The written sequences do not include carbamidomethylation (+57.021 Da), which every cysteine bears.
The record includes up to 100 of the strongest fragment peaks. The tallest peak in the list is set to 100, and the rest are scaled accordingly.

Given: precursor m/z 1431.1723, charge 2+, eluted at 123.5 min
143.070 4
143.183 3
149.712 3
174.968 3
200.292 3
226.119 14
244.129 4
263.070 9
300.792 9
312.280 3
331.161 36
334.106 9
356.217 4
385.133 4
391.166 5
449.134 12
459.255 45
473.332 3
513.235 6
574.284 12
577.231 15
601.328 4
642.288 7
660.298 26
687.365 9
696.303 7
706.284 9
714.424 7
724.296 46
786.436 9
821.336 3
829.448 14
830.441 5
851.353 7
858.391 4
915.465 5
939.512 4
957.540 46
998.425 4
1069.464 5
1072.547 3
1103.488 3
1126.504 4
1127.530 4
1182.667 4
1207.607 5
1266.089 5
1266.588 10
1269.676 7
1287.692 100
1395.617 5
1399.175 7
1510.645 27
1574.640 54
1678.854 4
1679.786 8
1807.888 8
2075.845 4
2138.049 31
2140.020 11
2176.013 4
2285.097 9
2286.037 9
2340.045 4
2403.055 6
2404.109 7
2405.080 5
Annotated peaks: {"PQ internal": 226.119, "DK internal": 244.129, "M(+15.99)D internal": 263.070, "y3": 331.161, "b3": 334.106, "b4-CH4SO": 385.133, "M(+15.99)DK internal": 391.166, "b4": 449.134, "y4": 459.255, "y5": 574.284, "b5": 577.231, "b6-CH4SO": 660.298, "y6": 687.365, "a6": 696.303, "b6-H2O": 706.284, "b6": 724.296, "y7": 786.436, "b7": 821.336, "y8": 915.465, "b9": 1069.464, "b21 2+": 1266.089, "b21 2+ M+1": 1266.588, "y11-H2O": 1269.676, "y11": 1287.692, "b12-CH4SO": 1395.617, "precursor-CH4SO 2+": 1399.175, "b13-CH4SO": 1510.645, "b13": 1574.640, "y18": 2138.049, "y19": 2285.097, "b20": 2403.055}
Candidate peptides:
  GEM(+15.99)DKFPTFNFEDPKFEVLDKPQS (almost certain)
PTMs: oxidation on M3
Chemical formula: C130H189N29O42S
Monoisotopic mass: 2860.3266 Da
Explained intensity: 70%
From protein: ATP synthase peripheral stalk subunit F6, mitochondrial (Atp5pf, P21571)
Species: Rattus norvegicus
Measured neutral mass: 2860.330 Da

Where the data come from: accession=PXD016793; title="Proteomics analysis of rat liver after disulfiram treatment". The sample analysed here came from Rattus norvegicus. The proteins were cleaved with trypsin. Setup: Q Exactive, HCD.